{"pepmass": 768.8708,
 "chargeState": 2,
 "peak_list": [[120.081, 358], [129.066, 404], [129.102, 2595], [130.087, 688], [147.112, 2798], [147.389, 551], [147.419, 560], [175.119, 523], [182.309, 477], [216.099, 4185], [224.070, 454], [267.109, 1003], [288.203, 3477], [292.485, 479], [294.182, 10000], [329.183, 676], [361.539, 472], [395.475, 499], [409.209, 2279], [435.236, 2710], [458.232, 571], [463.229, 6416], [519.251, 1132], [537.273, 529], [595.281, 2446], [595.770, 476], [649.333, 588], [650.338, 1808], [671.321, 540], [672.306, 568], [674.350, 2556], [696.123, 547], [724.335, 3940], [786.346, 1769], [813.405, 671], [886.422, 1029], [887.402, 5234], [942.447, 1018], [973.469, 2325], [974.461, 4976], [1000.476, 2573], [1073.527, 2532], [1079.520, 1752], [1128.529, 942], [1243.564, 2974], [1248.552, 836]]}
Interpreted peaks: {"147.11": "y1", "294.18": "y2", "409.21": "y3", "537.27": "y4", "650.34": "y5", "813.41": "y6", "942.45": "y7", "1079.52": "y8", "216.10": "b2", "329.18": "b3", "458.23": "b4", "595.28": "b5", "724.34": "b6", "887.40": "b7", "1000.48": "b8", "1128.53": "b9", "1243.56": "b10", "129.10": "y1-H2O", "130.09": "y1-NH3", "595.77": "y9-H2O++", "267.11": "int. EH", "120.08": "imm F"}
What it could be:
1. TNLEHEYIQN(deam)FK, 0.99
Mods: deamidation on N10; Molecular formula: C69H101N17O23; Calculated monoisotopic mass: 1535.7256 Da; Mass error: +0.9 ppm; Matched intensity: 58%; Precursor neutral mass: 1535.727 Da; Stretches of unproven order: T1-N2

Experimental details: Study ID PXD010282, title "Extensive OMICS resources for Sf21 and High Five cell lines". The study's record names Spodoptera frugiperda and Trichoplusia ni. Sample details: strain: High Five; material: cells; extract: tryptic peptides, high pH reversed-phase prefractionated; method: MaxQuant Andromeda peak list, HCD FTMS. Digestion of the proteins employed trypsin. Fragments with a clear isotope pattern were recalculated as singly charged ions.